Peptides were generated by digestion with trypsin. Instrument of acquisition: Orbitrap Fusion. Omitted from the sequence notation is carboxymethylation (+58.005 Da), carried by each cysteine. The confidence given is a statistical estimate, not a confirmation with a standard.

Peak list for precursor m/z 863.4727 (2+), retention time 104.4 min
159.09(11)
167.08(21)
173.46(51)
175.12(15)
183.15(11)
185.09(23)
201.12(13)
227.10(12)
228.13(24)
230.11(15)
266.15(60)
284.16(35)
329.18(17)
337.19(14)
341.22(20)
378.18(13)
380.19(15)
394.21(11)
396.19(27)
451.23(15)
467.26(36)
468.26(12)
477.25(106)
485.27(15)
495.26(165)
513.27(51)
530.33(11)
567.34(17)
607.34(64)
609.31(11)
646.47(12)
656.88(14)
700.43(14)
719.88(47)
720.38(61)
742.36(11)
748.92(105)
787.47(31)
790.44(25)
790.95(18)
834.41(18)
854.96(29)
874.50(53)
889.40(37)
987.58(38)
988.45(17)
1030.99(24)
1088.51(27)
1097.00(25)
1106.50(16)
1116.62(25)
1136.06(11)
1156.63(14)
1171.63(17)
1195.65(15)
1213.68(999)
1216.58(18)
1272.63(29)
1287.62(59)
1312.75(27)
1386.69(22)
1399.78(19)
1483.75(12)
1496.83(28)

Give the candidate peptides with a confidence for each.
AGTPSVPELSSGLELLR
Match confidence: 99%

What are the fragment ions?
- int. PS-H2O, 167.08
- y(1), 175.12
- int. PS, 185.09
- int. LS, 201.12
- int. PE, 227.10
- b(3), 230.11
- int. PSV-H2O, 266.15
- int. PSV, 284.16
- b(5)-H2O, 396.19
- a(6), 485.27
- b(6)-H2O, 495.26
- b(6), 513.27
- y(4), 530.33
- y(11)^2+, 607.34
- y(12)^2+, 656.88
- y(6), 700.43
- y(14)^2+, 748.92
- y(7), 787.47
- y(15)-H2O^2+, 790.44
- precursor-NH3^2+, 854.96
- y(8), 874.50
- y(9), 987.58
- y(10), 1116.62
- y(11), 1213.68
- y(12), 1312.75
- y(13), 1399.78
- y(14), 1496.83

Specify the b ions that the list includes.
b3 and b6.

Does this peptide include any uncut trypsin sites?
No site was missed.